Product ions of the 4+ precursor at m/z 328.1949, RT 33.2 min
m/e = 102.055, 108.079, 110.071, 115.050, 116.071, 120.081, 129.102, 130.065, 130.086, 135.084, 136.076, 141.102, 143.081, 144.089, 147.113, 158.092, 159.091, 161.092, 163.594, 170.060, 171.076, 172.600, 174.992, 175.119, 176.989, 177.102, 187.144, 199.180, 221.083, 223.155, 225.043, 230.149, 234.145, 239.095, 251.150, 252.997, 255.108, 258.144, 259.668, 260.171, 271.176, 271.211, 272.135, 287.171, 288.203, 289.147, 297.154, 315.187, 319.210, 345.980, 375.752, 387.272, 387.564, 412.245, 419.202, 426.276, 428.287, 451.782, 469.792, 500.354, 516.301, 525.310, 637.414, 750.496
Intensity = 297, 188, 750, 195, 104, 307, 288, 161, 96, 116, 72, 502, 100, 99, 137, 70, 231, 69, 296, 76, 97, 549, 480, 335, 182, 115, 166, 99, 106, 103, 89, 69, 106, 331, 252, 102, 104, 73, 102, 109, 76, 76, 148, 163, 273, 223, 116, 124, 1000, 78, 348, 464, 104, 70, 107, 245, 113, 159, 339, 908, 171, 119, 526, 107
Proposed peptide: K(gg)ESTLHLVLR (50%); or K(gg)ESTLHLVIR (50%)
Observed mass: 1308.750 Da
Assignments under the best match:
175.119,y1 +R
288.203,y2 +L
387.272,y3 +V
500.354,y4 +L
637.414,y5 +H
319.210,y5^2
750.496,y6 +L
375.752,y6^2
426.276,y7^2 +T
469.792,y8^2 +S
158.092,y1-17
271.176,y2-17
525.310,y9-18^2
223.155,int(LH-28)
251.150,int(LH)
102.055,immonium E
110.071,immonium H

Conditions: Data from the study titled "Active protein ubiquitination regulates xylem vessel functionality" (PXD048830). Sample: Arabidopsis thaliana. Digested with trypsin. MS/MS on Q Exactive Plus, fragmentation by HCD.